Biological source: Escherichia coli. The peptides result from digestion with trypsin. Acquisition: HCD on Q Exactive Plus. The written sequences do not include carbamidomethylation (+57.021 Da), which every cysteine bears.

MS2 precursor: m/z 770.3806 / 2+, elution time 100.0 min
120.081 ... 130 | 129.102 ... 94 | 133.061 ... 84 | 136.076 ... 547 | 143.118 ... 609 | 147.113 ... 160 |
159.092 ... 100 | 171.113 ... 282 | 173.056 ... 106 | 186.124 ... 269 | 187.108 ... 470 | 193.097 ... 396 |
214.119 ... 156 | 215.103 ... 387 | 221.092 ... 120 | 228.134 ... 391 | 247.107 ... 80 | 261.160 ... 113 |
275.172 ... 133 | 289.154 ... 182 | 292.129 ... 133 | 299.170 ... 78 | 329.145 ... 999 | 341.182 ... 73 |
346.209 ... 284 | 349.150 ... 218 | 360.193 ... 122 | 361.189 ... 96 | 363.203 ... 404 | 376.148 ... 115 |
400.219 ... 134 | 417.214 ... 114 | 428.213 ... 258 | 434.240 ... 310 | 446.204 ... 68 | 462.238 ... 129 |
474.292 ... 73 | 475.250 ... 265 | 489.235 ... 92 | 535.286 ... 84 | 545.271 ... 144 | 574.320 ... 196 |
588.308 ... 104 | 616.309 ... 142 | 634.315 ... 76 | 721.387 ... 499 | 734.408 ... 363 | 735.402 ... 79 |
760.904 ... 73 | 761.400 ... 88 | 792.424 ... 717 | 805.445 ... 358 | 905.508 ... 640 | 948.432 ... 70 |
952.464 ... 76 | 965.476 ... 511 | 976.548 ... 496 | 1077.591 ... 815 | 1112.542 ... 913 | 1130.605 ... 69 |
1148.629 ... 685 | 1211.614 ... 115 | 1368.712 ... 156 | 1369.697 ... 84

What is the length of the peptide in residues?
The peptide is 13 residues long.

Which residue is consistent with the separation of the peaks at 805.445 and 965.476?
Peak-to-peak difference 160.031; matches cysteine (C) with carbamidomethylation, residue mass 160.031.

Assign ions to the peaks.
- 147.113: y1
- 474.292: y4
- 734.408: y6
- 805.445: y7
- 965.476: y8
- 1112.542: y9
- 1211.614: y10
- 215.103: b2
- 329.145: b3
- 428.213: b4
- 129.102: y1-H2O
- 187.108: a2
- 400.219: a4
- 361.189: internal NVF
- 376.148: internal PYD
- 489.235: internal PYDL
- 120.081: imm. F
- 136.076: imm. Y

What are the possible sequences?
DVNVFCAPYDLVK
Chance of being right: 0.99
Lower-ranked matches: none
Apparently also in the isolation window: GIGYATALAFVEAGAK [z=2] - b2 171.113, b3 228.134, y3 275.172, y4 346.209, b5 462.238, y5 475.250, y6 574.320, b7 634.315, y7 721.387, y8 792.424, y9 905.508, y10 976.548, y11 1077.591, y12 1148.629, y14 1368.712